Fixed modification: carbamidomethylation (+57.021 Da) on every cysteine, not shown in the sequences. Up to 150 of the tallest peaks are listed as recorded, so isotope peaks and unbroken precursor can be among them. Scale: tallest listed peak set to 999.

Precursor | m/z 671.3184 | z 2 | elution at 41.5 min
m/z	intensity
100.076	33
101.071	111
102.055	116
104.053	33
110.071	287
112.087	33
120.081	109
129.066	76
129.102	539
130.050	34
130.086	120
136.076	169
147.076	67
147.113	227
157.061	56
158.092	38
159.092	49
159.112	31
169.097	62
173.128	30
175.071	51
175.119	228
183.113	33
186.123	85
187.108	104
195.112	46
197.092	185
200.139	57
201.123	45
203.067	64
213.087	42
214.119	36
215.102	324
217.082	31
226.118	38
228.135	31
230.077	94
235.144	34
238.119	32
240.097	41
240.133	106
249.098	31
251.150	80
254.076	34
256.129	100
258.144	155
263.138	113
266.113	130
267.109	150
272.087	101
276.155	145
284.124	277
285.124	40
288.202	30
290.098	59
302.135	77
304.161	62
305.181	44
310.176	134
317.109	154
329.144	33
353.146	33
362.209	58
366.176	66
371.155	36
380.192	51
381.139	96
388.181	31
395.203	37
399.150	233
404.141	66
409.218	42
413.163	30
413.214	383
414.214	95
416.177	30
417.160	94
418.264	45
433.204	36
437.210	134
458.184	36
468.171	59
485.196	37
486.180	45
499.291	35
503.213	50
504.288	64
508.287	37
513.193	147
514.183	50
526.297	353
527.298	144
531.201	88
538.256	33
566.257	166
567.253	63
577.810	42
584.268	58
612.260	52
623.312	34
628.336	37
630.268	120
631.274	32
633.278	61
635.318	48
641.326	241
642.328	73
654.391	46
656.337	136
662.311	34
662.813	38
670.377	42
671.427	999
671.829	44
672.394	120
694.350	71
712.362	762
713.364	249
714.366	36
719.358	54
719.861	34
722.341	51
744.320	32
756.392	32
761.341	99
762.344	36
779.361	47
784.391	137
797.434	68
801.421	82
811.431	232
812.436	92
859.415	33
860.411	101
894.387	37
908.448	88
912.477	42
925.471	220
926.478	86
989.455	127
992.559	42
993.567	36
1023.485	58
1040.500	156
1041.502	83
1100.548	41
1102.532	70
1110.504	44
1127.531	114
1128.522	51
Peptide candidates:
  [+27.9949]-VSSDNVADLHEK, probability 0.85
  other, probability 0.15
Chemical formula: C55H88N16O23
Monoisotopic mass: 1340.6208 Da
Precursor mass error: +1.1 ppm
Backbone bonds with an ion: 10 of 11
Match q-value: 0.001
Source protein: Proteasome subunit beta type-5 (PSMB5, P28074)
Taxon: Homo sapiens
Order not fixed by the main ion series: V1-S2
Identified fragments: 100.076 is a1+, 102.055 is imm(E), 110.071 is imm(H), 129.102 is y1-H2O+, 130.086 is y1-NH3+, 147.076 is internal SS-CO, 147.113 is y1+, 157.061 is internal SS-H2O, 175.071 is internal SS, 186.123 is internal NV-CO, 187.108 is a2+, 197.092 is b2-H2O+, 203.067 is internal SD, 214.119 is internal NV, 215.102 is b2+, 230.077 is internal DN, 249.098 is internal HE-H2O, 251.150 is internal LH, 258.144 is y2-H2O+, 267.109 is internal HE, 272.087 is internal SSD-H2O, 276.155 is y2+, 284.124 is b3-H2O+, 285.124 is b3-H2O+ 13C, 290.098 is internal SSD, 302.135 is b3+, 317.109 is internal SDN, 329.144 is internal DNV, 366.176 is internal DLH, 380.192 is internal LHE, 395.203 is y3-H2O+, 399.150 is b4-H2O+, 404.141 is internal SSDN, 413.214 is y3+, 414.214 is y3+ 13C, 416.177 is internal SDNV, 417.160 is b4+, 508.287 is y4-H2O+, 513.193 is b5-H2O+, 526.297 is y4+, 527.298 is y4+ 13C, 531.201 is b5+, 612.260 is b6-H2O+, 623.312 is y5-H2O+, 630.268 is b6+, 631.274 is b6+ 13C, 641.326 is y5+, 642.328 is y5+ 13C, 662.311 is precursor-H2O++, 662.813 is precursor-H2O++ 13C, 694.350 is y6-H2O+, 712.362 is y6+, 713.364 is y6+ 13C, 714.366 is y6+ 13C2, 811.431 is y7+, 812.436 is y7+ 13C, 908.448 is y8-NH3+, 925.471 is y8+, 926.478 is y8+ 13C, 1040.500 is y9+, 1041.502 is y9+ 13C, 1110.504 is y10-NH3+, 1127.531 is y10+

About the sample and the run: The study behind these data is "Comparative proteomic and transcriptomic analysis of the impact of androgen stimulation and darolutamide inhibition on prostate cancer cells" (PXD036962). This sample is of Homo sapiens origin. Proteins were cut into peptides with trypsin. The spectra come from Q Exactive Plus, and fragmentation was by HCD.